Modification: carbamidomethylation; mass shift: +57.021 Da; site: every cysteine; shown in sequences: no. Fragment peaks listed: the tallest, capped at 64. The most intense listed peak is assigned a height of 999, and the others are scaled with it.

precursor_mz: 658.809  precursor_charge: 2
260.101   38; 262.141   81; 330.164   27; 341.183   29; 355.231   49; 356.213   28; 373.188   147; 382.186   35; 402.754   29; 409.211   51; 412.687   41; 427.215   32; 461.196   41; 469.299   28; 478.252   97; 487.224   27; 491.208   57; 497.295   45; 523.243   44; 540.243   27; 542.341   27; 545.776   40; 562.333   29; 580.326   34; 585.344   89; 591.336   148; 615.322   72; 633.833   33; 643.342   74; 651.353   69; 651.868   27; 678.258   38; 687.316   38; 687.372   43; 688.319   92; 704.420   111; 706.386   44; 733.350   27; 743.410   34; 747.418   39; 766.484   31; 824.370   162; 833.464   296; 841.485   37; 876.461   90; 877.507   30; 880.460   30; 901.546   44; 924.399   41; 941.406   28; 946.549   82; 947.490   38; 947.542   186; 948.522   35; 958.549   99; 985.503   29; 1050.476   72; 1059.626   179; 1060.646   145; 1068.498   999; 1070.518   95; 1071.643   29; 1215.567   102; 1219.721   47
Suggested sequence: TFPFHFMFDK (99%)
Calculated mass: 1315.6060 Da | Bond coverage: 7 of 9 | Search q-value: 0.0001 | Protein match: Guanylate cyclase soluble subunit alpha-1 (GUCY1A1, Q02108) | Protein positions: 285-294
What each peak is:
260.101   38 ?; 262.141   81 y2; 330.164   27 ?; 341.183   29 ?; 355.231   49 ?; 356.213   28 ?; 373.188   147 ?; 382.186   35 PFH internal; 402.754   29 ?; 409.211   51 y3; 412.687   41 y6(2+); 427.215   32 ?; 461.196   41 ?; 469.299   28 ?; 478.252   97 ?; 487.224   27 ?; 491.208   57 ?; 497.295   45 ?; 523.243   44 ?; 540.243   27 y4; 542.341   27 ?; 545.776   40 ?; 562.333   29 ?; 580.326   34 ?; 585.344   89 ?; 591.336   148 ?; 615.322   72 ?; 633.833   33 ?; 643.342   74 ?; 651.353   69 ?; 651.868   27 ?; 678.258   38 ?; 687.316   38 y5; 687.372   43 ?; 688.319   92 ?; 704.420   111 ?; 706.386   44 ?; 733.350   27 ?; 743.410   34 ?; 747.418   39 ?; 766.484   31 ?; 824.370   162 y6; 833.464   296 ?; 841.485   37 ?; 876.461   90 ?; 877.507   30 ?; 880.460   30 ?; 901.546   44 ?; 924.399   41 ?; 941.406   28 ?; 946.549   82 ?; 947.490   38 ?; 947.542   186 ?; 948.522   35 ?; 958.549   99 ?; 985.503   29 ?; 1050.476   72 y8-18; 1059.626   179 ?; 1060.646   145 ?; 1068.498   999 y8; 1070.518   95 ?; 1071.643   29 ?; 1215.567   102 y9; 1219.721   47 ?

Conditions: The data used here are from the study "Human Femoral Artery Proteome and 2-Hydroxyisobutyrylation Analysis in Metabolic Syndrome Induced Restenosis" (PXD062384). The sample analysed here came from Homo sapiens. For digestion, trypsin was used. The peptides were measured on timsTOF Pro. Multiply charged fragments may be listed at their singly charged m/z, since the data were charge-deconvoluted.